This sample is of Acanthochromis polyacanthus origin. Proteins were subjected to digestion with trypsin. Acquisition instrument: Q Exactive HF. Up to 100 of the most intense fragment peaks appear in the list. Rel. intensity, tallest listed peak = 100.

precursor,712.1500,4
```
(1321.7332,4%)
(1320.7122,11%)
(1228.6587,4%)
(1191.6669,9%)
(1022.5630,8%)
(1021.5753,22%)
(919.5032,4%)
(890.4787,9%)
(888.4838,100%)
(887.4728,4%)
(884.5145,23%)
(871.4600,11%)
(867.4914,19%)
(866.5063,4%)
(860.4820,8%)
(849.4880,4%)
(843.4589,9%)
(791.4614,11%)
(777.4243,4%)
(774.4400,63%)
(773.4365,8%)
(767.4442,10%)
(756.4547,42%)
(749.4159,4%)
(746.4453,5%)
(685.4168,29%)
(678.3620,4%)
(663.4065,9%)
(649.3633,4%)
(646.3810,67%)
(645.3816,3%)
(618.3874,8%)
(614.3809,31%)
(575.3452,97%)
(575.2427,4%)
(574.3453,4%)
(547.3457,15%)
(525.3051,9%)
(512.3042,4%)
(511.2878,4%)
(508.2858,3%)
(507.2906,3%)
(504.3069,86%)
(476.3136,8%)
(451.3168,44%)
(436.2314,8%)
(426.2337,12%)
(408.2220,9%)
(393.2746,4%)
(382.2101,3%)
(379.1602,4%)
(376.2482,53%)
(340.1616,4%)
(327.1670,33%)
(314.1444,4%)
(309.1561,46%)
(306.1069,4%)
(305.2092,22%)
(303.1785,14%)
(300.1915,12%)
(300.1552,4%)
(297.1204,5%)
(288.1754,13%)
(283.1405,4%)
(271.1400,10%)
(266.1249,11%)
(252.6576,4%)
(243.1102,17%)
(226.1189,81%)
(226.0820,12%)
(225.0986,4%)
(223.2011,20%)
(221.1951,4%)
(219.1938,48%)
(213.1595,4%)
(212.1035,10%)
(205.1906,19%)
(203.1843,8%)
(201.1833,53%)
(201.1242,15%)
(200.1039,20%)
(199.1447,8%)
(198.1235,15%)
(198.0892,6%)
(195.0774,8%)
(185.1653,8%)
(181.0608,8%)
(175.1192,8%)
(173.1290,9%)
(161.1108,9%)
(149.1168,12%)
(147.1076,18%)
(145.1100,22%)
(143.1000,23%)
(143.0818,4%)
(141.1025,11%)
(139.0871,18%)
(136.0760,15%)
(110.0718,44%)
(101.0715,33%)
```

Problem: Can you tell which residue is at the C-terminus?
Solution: It is lysine (K).

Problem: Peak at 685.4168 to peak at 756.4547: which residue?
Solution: With a residue mass of 71.0371, alanine (A) matches the gap of 71.0379.

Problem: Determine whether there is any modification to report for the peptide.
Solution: Yes. Modification entry: an iTRAQ 8-plex tag on the N-terminus and an iTRAQ 8-plex tag on K21.

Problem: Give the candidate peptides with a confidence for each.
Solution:
* (itraq8)-AQAAQNPQTVVIEGLHQAAYK(itraq8) [near certain]

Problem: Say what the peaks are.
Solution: 101.0715 imm. Q, 110.0718 imm. H, 136.0760 imm. Y, 143.0818 int(AA), 173.1290 int(TV-28), 185.1653 int(VI-28), 198.1235 int(PQ-28), 199.1447 int(VV), 200.1039 int(QA), 201.1242 int(TV), 212.1035 int(NP), 213.1595 int(VI), 226.1189 int(PQ), 243.1102 int(QN), 266.1249 int(HQ), 271.1400 int(QAA), 300.1552 int(IEG), 300.1915 int(TVV), 305.2092 intact tag, 309.1561 int(PQT-18), 314.1444 int(AQN), 327.1670 int(PQT), 340.1616 int(QNP), 376.2482 b1, 426.2337 int(PQTV), 436.2314 int(GLHQ), 451.3168 y1, 476.3136 a2, 504.3069 b2, 511.2878 y6^2+, 525.3051 int(PQTVV), 547.3457 a3, 575.3452 b3, 614.3809 y2, 618.3874 a4, 646.3810 b4, 685.4168 y3, 746.4453 a5, 756.4547 y4, 774.4400 b5, 860.4820 a6, 867.4914 y5-17, 871.4600 b6-17, 884.5145 y5, 888.4838 b6, 1021.5753 y6, 1191.6669 y8, 1320.7122 y9

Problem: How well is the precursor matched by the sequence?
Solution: Computed m/z 712.1500, giving +0.1 ppm error.

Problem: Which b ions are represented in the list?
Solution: b1, b2, b3, b4, b5 and b6.

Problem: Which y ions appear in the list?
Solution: y1, y2, y3, y4, y5, y6, y8 and y9.

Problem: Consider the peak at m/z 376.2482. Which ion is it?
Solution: The signal at m/z 376.2482 is annotated b1: the first residue (A), charge 1+.